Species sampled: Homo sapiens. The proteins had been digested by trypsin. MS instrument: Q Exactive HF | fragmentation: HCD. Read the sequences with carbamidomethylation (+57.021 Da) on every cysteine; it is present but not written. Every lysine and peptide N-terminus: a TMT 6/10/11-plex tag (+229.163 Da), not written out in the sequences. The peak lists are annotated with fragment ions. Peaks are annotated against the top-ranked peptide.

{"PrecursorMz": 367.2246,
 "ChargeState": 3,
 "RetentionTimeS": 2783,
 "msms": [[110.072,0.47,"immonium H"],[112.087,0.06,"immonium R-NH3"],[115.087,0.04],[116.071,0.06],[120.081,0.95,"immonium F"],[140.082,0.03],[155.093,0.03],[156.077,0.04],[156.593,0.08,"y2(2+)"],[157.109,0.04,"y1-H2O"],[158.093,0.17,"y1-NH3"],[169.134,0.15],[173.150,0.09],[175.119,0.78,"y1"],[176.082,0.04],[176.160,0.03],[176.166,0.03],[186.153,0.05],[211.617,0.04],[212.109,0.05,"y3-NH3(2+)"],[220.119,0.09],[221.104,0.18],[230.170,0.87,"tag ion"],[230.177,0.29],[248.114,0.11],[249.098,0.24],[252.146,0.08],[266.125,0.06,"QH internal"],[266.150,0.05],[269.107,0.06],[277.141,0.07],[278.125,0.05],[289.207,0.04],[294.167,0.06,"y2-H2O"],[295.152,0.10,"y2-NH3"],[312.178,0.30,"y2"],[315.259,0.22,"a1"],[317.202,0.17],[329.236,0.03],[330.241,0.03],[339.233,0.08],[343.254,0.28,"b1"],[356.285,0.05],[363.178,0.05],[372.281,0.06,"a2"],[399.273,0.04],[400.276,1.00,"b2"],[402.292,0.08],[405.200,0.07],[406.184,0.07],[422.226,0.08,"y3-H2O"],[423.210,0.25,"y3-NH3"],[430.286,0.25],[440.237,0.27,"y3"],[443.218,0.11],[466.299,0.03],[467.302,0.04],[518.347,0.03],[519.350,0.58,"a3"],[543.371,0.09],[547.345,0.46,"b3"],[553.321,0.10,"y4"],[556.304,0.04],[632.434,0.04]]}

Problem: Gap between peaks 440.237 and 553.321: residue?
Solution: Gap of 113.084 observed, consistent with residue mass 113.084 for leucine or isoleucine (L/I).

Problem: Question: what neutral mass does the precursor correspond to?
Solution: Neutral mass = 3 × (m/z − 1.00728) = 1098.652 Da.

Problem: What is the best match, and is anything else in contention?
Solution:
#1 IGFLQHR | 99%